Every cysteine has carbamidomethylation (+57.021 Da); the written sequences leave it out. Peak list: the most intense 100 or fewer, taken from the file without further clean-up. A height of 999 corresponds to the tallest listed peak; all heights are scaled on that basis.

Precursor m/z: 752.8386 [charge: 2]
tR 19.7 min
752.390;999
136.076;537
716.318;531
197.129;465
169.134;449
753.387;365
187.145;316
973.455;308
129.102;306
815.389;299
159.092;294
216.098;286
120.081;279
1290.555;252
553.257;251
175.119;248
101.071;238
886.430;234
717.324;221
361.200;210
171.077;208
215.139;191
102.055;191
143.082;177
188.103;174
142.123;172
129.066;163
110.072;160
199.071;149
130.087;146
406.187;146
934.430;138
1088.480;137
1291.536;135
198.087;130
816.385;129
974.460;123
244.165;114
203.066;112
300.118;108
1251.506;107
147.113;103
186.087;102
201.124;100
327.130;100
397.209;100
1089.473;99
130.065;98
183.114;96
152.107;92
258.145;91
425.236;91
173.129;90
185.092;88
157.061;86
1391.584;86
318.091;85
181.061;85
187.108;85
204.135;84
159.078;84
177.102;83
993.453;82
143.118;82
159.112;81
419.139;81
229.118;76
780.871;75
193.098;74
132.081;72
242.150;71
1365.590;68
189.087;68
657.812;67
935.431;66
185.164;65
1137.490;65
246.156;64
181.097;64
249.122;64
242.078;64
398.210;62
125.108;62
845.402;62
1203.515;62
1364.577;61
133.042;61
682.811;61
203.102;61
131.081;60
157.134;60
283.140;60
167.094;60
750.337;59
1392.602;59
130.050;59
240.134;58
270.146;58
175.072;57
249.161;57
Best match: LTSDDSAVYFCAR
Conf.: very strong, 99%
Also possible: none close
Mods: only the fixed ones | Formula: C64H97N17O23S | Calculated monoisotopic mass: 1503.6664 Da | Matched intensity: 36% | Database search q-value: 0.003 | Measured neutral mass: 1503.663 Da | Specificity: one end was not made by the enzyme
Ions assigned:
* 136.076 = imm Y
* 716.318 = y_5
* 197.129 = b_2-H2O
* 187.145 = a_2
* 973.455 = y_8
* 815.389 = y_6
* 120.081 = imm F
* 1290.555 = y_11
* 553.257 = y_4
* 175.119 = y_1
* 886.430 = y_7
* 717.324 = y_5 13C
* 215.139 = b_2
* 406.187 = y_3
* 934.430 = b_9-H2O
* 1088.480 = y_9
* 974.460 = y_8 13C
* 258.145 = int. SAV
* 1391.584 = y_12
* 318.091 = int. SDD
* 419.139 = int. TSDD
* 935.431 = b_9-H2O 13C
* 246.156 = y_2
* 1203.515 = y_10
* 133.042 = imm C(cam)
* 240.134 = int. SAV-H2O

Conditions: Proteins were proteolysed with trypsin. Spectra from Q Exactive HF, fragmentation method HCD.